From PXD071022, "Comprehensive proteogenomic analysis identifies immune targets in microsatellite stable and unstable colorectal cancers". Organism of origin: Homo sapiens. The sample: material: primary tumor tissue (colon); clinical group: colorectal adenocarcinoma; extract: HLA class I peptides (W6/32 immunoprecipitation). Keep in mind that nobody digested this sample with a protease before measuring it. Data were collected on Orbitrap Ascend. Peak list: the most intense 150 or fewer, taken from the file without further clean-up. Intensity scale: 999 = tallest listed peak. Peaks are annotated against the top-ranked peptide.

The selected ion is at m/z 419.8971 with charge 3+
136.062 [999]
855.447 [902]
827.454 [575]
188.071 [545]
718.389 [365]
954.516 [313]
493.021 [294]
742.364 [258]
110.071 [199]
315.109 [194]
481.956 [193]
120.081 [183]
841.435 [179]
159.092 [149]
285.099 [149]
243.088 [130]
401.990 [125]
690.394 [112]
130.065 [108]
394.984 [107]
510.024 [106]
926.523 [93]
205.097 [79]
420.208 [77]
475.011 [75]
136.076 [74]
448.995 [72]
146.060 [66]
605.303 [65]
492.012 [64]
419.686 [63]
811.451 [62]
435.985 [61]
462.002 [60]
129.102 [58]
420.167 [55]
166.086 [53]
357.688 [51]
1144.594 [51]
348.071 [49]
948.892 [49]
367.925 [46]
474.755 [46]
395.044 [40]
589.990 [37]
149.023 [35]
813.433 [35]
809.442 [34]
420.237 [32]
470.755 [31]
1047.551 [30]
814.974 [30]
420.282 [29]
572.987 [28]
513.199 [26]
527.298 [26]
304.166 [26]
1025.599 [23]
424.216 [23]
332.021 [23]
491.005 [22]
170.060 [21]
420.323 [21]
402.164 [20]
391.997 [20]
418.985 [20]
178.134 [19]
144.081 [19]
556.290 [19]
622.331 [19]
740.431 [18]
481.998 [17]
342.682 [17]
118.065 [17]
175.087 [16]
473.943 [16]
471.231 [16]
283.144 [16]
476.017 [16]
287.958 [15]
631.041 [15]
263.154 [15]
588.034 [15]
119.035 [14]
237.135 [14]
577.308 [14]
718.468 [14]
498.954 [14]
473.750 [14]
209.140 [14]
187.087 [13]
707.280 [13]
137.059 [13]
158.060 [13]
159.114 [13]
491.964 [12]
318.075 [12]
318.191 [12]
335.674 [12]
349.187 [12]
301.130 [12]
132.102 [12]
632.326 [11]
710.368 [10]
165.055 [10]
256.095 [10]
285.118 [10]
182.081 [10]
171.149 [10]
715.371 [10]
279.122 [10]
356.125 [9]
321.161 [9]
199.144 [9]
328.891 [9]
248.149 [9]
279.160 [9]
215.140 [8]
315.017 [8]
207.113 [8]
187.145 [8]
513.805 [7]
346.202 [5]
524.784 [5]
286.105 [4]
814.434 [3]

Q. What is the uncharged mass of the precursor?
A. Take the m/z, subtract 1.00728, multiply what remains by 3, and you get 1256.669 Da.

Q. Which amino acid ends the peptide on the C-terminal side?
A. That is tryptophan (W).

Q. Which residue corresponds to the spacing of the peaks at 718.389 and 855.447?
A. Taking the difference yields 137.058, in agreement with histidine (H), residue mass 137.059.

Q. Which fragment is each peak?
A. 205.097 [y1] | 304.166 [y2] | 1144.594 [y9] | 215.140 [b2] | 718.389 [b6] | 855.447 [b7] | 954.516 [b8] | 527.298 [b9(2+)] | 187.087 [y1-18] | 187.145 [a2] | 690.394 [a6] | 827.454 [a7] | 926.523 [a8] | 110.071 [H immonium] | 136.076 [Y immonium] | 159.092 [W immonium]

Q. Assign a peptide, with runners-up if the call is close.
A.
#1 ITRSPYHVVW - 98%